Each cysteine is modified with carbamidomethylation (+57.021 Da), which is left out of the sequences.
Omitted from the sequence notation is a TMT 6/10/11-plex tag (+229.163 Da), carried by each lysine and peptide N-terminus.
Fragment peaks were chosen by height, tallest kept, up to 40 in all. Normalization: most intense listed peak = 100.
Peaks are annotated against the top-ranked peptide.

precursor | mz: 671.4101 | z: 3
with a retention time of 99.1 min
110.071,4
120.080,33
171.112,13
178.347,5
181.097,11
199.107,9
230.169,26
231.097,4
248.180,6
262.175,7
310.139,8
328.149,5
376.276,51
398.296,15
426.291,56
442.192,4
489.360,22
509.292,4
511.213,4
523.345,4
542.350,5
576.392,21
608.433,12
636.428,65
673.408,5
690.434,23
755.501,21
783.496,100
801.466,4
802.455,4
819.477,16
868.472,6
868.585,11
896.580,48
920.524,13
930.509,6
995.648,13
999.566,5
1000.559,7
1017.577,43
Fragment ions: {"376.276": "y(1)", "489.360": "y(2)", "576.392": "y(3)", "690.434": "y(4)", "819.477": "y(5)", "920.524": "y(6)", "1017.577": "y(7)", "509.292": "y(7)²⁺", "426.291": "b(2)", "523.345": "b(3)", "636.428": "b(4)", "783.496": "b(5)", "896.580": "b(6)", "995.648": "b(7)", "673.408": "y(4)-NH3", "801.466": "y(5)-H2O", "802.455": "y(5)-NH3", "999.566": "y(7)-H2O", "1000.559": "y(7)-NH3", "398.296": "a(2)", "608.433": "a(4)", "755.501": "a(5)", "868.585": "a(6)", "171.112": "PT-CO internal", "181.097": "PT-H2O internal", "199.107": "PT internal", "231.097": "TE internal", "310.139": "PTE-H2O internal", "328.149": "PTE internal", "442.192": "PTEN internal", "120.080": "immonium F", "230.169": "intact tag"}
Possible peptides:
#1 PVPIFLVPTENSIK: 0.99
Formula: C90[13C]8H160N18[15N]2O24 | Measured neutral mass: 2011.208 Da | Order taken from the database: P1-V2

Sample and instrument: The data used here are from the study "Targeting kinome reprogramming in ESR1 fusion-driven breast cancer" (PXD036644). Species in the dataset: Homo sapiens and Mus musculus. Conditions of this sample: material: patient-derived xenograft tumor; clinical group: ER-positive breast cancer; fraction: 04. Enzyme used for proteolysis: trypsin. MS2 spectra: HCD, acquired on LTQ Orbitrap.